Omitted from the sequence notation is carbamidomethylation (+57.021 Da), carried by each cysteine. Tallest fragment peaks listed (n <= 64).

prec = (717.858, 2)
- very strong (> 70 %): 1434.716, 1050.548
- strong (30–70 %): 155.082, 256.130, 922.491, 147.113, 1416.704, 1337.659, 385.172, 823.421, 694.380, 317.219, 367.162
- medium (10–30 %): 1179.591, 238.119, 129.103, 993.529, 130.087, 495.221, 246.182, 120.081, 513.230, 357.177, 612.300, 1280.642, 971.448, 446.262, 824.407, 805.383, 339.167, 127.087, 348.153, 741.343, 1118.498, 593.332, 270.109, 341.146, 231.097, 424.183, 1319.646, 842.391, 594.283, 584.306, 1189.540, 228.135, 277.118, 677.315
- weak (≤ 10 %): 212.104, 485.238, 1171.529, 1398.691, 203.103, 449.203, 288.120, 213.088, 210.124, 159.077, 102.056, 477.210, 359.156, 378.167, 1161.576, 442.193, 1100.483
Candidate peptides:
1. PGTEGAVETFEAVK [99%]
Mods: none
Formula: C63H99N15O23
Calculated monoisotopic mass: 1433.7038 Da
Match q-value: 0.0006
Cleavage: one end was not made by the enzyme
Order not shown by the fragments: none
Explained peaks: 147.113: y1, 246.182: y2, 317.219: y3, 446.262: y4, 593.332: y5, 694.380: y6, 823.421: y7, 922.491: y8, 993.529: y9, 1050.548: y10, 1179.591: y11, 1280.642: y12, 1337.659: y13, 155.082: b2, 256.130: b3, 385.172: b4, 442.193: b5, 513.230: b6, 612.300: b7, 741.343: b8, 842.391: b9, 1118.498: b11, 1189.540: b12, 129.103: y1-H2O, 130.087: y1-NH3, 1161.576: y11-H2O, 1319.646: y13-H2O, 238.119: b3-H2O, 367.162: b4-H2O, 424.183: b5-H2O, 495.221: b6-H2O, 971.448: b10-H2O, 1100.483: b11-H2O, 1171.529: b12-H2O, 127.087: a2, 228.135: a3, 357.177: a4, 485.238: a6, 584.306: a7, 1434.716: p, 159.077: int. GT, 203.103: int. TE-CO, 213.088: int. TE-H2O, 231.097: int. TE, 270.109: int. GTE-H2O, 277.118: int. FE, 288.120: int. GTE, 359.156: int. TEGA, 378.167: int. ETF, 449.203: int. TFEA, 102.056: E immonium, 120.081: F immonium

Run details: Organism of origin: Sordaria macrospora. Sample details: material: mycelium; medium: Sordaria Westergaard's medium with 50 nM biotin and 40 mg/L arginine; time: 4 days growth; treatment: biotin boost 10 µM, 30 min; extract: biotin affinity purification (Strep-Tactin). The protease used was trypsin. The mass spectrometer was Q Exactive HF. These are deconvoluted peaks, so an ion of higher charge, the precursor included, can appear at its 1+ m/z.